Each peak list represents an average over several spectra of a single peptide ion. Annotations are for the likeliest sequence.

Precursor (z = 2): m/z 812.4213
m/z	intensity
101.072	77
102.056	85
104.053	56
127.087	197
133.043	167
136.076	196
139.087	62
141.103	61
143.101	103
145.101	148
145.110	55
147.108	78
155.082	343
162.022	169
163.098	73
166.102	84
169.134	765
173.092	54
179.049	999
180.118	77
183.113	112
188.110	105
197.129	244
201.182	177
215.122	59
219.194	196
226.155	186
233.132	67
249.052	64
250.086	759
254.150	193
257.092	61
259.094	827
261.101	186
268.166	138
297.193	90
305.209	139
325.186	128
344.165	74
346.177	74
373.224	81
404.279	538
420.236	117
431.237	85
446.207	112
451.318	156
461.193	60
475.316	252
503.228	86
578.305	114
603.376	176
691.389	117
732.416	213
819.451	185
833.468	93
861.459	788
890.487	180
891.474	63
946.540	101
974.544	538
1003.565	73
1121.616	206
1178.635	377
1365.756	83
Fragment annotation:
179.049	y1
250.086	y2
446.207	y4
503.228	y5
404.279	b1
475.316	b2
603.376	b3
732.416	b4
861.459	b5
974.544	b6
1121.616	b7
1178.635	b8
833.468	a5
946.540	a6
127.087	internal GP-CO
155.082	internal GP
169.134	internal PV-CO
197.129	internal PV
254.150	internal GPV
259.094	internal EE
268.166	internal PVA
325.186	internal GPVA
101.072	imm(Q)
102.056	imm(E)
133.043	imm(C(cam))
305.209	cleaved tag
Sequence: (itraq8)-VAQEEIFGPVAC(cam) 99%
Mods: an iTRAQ 8-plex tag on the N-terminus and carbamidomethylation on C12
Elemental formula: C65[13C]7H114N17[15N]O22S
Intensity explained: 68%
Bond coverage: 10 of 11

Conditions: Source organism: Escherichia coli. Note that fragmentation was by HCD.